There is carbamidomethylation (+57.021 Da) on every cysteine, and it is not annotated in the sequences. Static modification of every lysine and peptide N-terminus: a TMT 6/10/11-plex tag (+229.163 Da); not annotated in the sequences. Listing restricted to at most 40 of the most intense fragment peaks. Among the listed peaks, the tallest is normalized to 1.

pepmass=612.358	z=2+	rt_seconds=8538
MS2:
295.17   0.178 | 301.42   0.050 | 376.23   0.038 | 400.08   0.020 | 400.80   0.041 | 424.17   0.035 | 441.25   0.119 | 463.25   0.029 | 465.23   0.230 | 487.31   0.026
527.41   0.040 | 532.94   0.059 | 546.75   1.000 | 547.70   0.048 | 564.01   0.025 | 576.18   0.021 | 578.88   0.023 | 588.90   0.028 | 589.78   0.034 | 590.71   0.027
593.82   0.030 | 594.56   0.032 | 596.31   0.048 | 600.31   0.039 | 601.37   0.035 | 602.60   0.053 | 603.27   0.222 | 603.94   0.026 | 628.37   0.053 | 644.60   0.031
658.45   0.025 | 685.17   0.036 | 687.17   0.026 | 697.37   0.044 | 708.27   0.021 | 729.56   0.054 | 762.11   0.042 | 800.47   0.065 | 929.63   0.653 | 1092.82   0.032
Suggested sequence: LALTTAEYL (prob. 99%)
Formula: C54[13C]4H95N10[15N]O17 | Calculated monoisotopic mass: 1222.7012 Da | Intensity explained: 39% | Cleavages seen: 6 of 8 | Protein: Vacuolar proton pump subunit B (PAPYR_10012, A0ABQ8U8N5) | Residues: 234-242 | Taxon: Paratrimastix pyriformis | Residues whose order the peaks leave open: L1-L3
Peaks accounted for: 295.17: y2; 424.17: y3; 596.31: y5; 697.37: y6; 527.41: b3; 628.37: b4; 729.56: b5; 800.47: b6; 929.63: b7; 1092.82: b8; 603.27: p-H2O++

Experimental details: Source species: Paratrimastix pyriformis. The protein sample was treated with trypsin for digestion. Instrument: Orbitrap Fusion; fragmentation: CID. Expect fragment mass errors of up to 0.5 m/z.